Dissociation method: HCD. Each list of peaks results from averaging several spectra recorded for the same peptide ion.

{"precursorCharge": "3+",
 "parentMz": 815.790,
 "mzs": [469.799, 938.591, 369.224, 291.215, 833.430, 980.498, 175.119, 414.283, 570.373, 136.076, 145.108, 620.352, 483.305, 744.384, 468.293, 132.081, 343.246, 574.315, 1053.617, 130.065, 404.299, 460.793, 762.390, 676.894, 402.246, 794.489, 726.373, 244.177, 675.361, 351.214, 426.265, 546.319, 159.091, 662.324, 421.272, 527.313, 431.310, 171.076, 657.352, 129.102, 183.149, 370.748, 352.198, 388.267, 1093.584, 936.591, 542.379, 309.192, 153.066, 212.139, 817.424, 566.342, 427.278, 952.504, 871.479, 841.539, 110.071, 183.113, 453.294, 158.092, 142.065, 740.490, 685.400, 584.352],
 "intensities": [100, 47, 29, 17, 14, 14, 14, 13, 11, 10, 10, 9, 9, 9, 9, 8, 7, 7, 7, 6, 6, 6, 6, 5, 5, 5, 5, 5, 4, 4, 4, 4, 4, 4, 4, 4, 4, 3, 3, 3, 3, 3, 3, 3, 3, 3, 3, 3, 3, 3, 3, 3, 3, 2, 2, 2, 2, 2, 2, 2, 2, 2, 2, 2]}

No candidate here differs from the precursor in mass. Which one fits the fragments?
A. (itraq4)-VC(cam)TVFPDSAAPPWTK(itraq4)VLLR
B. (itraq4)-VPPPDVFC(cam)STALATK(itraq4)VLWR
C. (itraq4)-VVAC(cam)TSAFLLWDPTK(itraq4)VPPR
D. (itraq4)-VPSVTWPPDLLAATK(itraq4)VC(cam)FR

The peptide is (itraq4)-VVAC(cam)TSAFLLWDPTK(itraq4)VPPR (C). Matching the b and y ions to the spectrum gives 2 for A, 2 for B, 22 for C and 3 for D.

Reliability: 99%
Annotation: 175.12 y1; 369.22 y3; 468.29 y4; 740.49 y5; 370.75 y5^2+; 841.54 y6; 421.27 y6^2+; 938.59 y7; 469.80 y7^2+; 1053.62 y8; 527.31 y8^2+; 620.35 y9^2+; 676.89 y10^2+; 244.18 b1; 343.25 b2; 414.28 b3; 574.32 b4; 675.36 b5; 762.39 b6; 833.43 b7; 980.50 b8; 1093.58 b9; 158.09 y1-NH3; 351.21 y3-H2O; 352.20 y3-NH3; 460.79 y7-H2O^2+; 657.35 b5-H2O; 744.38 b6-H2O; 546.32 a4; 952.50 a8; 570.37 internal PTK(itraq4)V; 159.09 imm. W; 145.11 whole tag